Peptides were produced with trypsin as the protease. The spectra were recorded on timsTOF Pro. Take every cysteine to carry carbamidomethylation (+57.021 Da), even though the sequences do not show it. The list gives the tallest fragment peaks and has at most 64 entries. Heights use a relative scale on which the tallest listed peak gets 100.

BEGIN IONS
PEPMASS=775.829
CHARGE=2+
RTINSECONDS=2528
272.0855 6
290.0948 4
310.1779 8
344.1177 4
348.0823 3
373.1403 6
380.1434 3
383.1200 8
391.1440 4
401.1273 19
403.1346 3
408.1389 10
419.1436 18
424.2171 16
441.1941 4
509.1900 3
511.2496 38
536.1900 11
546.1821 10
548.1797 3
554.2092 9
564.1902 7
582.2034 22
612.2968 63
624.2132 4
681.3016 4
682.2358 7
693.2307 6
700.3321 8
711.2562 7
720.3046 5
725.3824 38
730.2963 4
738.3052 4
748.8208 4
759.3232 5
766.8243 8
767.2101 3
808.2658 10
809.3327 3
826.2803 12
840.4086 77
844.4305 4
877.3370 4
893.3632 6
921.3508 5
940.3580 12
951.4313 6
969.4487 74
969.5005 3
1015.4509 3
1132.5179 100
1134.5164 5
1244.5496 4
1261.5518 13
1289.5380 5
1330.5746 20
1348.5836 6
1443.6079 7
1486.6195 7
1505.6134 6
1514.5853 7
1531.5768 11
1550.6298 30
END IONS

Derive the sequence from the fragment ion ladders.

The 2+ precursor ion, m/z 775.829, has neutral mass 1549.643 Da.

Stepping through the y ions from the C-terminus, beginning from water plus a proton (19.018):
y2 310.1779: +291.1601 = a gap that could be K + Y
y3 424.2171: +114.0392 = N
y4 511.2496: +87.0325 = S
y5 612.2968: +101.0472 = T
y6 725.3824: +113.0856 = L/I
y7 840.4086: +115.0262 = D
y8 969.4487: +129.0401 = E
y9 1132.5179: +163.0692 = Y
y10 1261.5518: +129.0339 = E
y11 1348.5836: +87.0318 = S
Gap from the last y ion to MH+: 202.07 = a gap that could be A + M, or D + S

Beginning at a proton (1.007), read the b ions from the N-terminus:
b? 290.0948: +289.0875 = a gap that could be C(+57.02) + E
b? 419.1436: +129.0488 = E
b? 582.2034: +163.0598 = Y
b? 711.2562: +129.0528 = E
b? 826.2803: +115.0241 = D

Partial sequence: <202.07>SEYEDLTSN<291.1601>. L = Leu or Ile.

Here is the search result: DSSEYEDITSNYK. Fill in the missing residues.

202.07 Da is DS, whose residues add up to 202.059.
291.1601 Da is YK, whose residues add up to 291.158.
The whole peptide comes to 1549.642 Da, against 1549.643 measured.

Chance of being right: 99%
Fragment matches:
310.1779,y_2
424.2171,y_3
511.2496,y_4
612.2968,y_5
725.3824,y_6
840.4086,y_7
969.4487,y_8
1132.5179,y_9
1261.5518,y_10
1348.5836,y_11
290.0948,b_3
419.1436,b_4
582.2034,b_5
711.2562,b_6
826.2803,b_7
951.4313,y_8-H2O
1244.5496,y_10-NH3
1330.5746,y_11-H2O
272.0855,b_3-H2O
401.1273,b_4-H2O
564.1902,b_5-H2O
693.2307,b_6-H2O
808.2658,b_7-H2O
921.3508,b_8-H2O
391.1440,a_4
554.2092,a_5
766.8243,prec-H2O++
380.1434,internal SEY
408.1389,internal YED
509.1900,internal SEYE